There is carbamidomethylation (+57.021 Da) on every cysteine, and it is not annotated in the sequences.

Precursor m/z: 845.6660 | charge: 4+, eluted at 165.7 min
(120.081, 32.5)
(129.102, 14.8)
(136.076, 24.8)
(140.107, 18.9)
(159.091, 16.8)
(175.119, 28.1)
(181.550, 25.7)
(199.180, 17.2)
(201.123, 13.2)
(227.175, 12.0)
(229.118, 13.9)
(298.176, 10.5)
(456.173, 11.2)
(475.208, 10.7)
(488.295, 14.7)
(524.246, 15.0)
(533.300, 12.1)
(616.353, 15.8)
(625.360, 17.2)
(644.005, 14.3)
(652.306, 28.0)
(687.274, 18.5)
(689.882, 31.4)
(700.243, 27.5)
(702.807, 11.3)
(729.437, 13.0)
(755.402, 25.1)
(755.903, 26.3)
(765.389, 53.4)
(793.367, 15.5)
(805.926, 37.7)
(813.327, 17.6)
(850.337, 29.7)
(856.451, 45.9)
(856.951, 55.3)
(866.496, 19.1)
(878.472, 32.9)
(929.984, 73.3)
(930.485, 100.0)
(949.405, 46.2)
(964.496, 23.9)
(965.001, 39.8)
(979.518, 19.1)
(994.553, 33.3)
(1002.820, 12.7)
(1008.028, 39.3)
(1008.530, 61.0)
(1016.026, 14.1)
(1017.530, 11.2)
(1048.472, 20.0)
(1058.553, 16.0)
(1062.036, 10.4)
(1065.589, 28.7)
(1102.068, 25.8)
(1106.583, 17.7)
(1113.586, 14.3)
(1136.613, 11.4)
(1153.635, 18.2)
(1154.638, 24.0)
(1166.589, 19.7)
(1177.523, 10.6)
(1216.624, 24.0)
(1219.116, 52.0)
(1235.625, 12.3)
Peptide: WGDAGAEYVVESTGVFTTMEK[Propionyl]AGAHLQGGAKR, 90%
Modifications: propionylation on K21; Chemical formula: C148H227N41O48S; Theoretical neutral mass: 3378.6303 Da; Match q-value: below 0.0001; Protein match: Glyceraldehyde-3-phosphate dehydrogenase (GAPDH, P04406); Measured neutral mass: 3378.635 Da
Assigned peaks: 930.485 [y17^2+ M+1]; 929.984 [y17^2+]; 1008.530 [y19^2+ M+1]; 856.951 [y16^2+ M+1]; 949.405 [b9]; 856.451 [y16^2+]; 1008.028 [y19^2+]; 805.926 [y15^2+]; 994.553 [y10]; 120.081 [F immonium]; 689.882 [y13^2+]; 850.337 [b8]; 1065.589 [y11]; 175.119 [y1]; 755.903 [y14^2+ M+1]; 1102.068 [y21^2+]; 755.402 [y14^2+]; 136.076 [Y immonium]; 1048.472 [b10]; 1166.589 [y22^2+]; 979.518 [y18^2+]; 866.496 [y8]; 687.274 [b7]; 625.360 [y12^2+]; 159.091 [W immonium]; 1058.553 [y20^2+]; 616.353 [y6]; 488.295 [y5]; 229.118 [VE internal]; 201.123 [VE-CO internal]; 729.437 [y7]; 533.300 [y11^2+]; 1177.523 [b11]

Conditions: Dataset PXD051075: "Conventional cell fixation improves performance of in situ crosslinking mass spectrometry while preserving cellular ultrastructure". Organisms in this study: Escherichia coli and Homo sapiens. The sample: strain: A549; material: cells; treatment: no fixation; dose: 1 mM labeling reagent; time: 30 min labeling; medium: Ham's F-12K with 10% FBS. Enzyme: trypsin. Spectra were acquired by HCD fragmentation; the instrument was Orbitrap Eclipse.